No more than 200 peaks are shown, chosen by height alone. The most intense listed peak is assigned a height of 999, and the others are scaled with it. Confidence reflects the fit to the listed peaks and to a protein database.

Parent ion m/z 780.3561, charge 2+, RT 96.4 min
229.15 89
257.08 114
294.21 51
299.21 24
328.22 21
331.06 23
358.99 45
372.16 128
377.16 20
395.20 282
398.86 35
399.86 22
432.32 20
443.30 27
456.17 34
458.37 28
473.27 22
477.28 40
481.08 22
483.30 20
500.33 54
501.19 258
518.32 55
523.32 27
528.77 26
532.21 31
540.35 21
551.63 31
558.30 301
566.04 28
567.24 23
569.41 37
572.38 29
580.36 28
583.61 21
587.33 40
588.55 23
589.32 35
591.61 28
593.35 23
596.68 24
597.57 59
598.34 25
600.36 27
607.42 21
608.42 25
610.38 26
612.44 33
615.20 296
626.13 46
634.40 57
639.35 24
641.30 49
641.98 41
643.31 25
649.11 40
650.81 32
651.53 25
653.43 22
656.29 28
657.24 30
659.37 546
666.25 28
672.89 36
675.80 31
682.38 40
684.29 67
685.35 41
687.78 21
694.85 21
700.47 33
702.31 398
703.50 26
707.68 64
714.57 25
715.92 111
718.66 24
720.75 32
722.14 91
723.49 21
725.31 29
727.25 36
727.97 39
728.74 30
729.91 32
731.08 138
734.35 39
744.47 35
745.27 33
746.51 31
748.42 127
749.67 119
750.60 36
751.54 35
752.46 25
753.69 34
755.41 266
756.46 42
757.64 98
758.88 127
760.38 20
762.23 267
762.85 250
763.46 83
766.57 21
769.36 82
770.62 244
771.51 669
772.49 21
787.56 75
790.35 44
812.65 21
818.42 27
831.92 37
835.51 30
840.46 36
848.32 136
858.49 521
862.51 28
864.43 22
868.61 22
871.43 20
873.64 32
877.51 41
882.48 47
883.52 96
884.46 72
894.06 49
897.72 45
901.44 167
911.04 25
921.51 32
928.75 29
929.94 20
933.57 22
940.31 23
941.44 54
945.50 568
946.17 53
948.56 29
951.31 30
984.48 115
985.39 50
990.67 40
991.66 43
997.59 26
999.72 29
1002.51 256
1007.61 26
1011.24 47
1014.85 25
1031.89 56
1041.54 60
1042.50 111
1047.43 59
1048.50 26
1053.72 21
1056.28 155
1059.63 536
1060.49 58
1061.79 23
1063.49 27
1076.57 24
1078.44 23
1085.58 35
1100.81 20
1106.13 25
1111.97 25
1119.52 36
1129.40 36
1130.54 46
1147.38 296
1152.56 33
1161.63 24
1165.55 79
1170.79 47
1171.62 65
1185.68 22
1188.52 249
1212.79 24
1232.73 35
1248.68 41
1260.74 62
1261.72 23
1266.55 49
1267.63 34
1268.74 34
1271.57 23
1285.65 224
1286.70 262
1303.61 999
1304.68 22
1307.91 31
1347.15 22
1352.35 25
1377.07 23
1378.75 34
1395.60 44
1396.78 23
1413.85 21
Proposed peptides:
1. [Delta:H(2)C(2)]-VMDENSAQTYTFK | very likely
Cleavages seen: 9 of 12 | Taxon: Bacillus subtilis | Order not fixed by the main ion series: V1-M2, A7-Q8, F12-K13
Matched peaks: y11 1303.61 | p-18^2 771.51 | y8 945.50 | y5 659.37 | y9 1059.63 | y7 858.49 | b6 702.31 | y4 558.30 | b5 615.20 | y3 395.20 | b7-18 755.41 | b4 501.19 | b9 1002.51 | y10 1188.52 | y11-18 1285.65 | b8 901.44 | b3 372.16 | b9-18 984.48 | b2 257.08 | y9-17 1042.50 | a2 229.15 | y6-18 769.36 | b10 1165.55 | b6-18 684.29 | y9-18 1041.54 | y9 isotope 1060.49 | y2 294.21 | b11 1266.55 | b12-18 1395.60 | b7-18 isotope 756.46 | y7-18 840.46 | b11 isotope 1267.63 | b6 isotope 703.50 | b12-18 isotope 1396.78 | y11 isotope 1304.68 | y4-18 540.35 | b4-18 483.30

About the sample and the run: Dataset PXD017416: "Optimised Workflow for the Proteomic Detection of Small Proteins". organism=Bacillus subtilis subsp. subtilis str. 168. Experimental condition: strain: 168 trp+; material: cells; extract: trypsin digest; method: LTQ Orbitrap Elite, CID. Enzyme: trypsin. Dissociation method: CID. The fragment scans are low resolution (about ±0.5 m/z).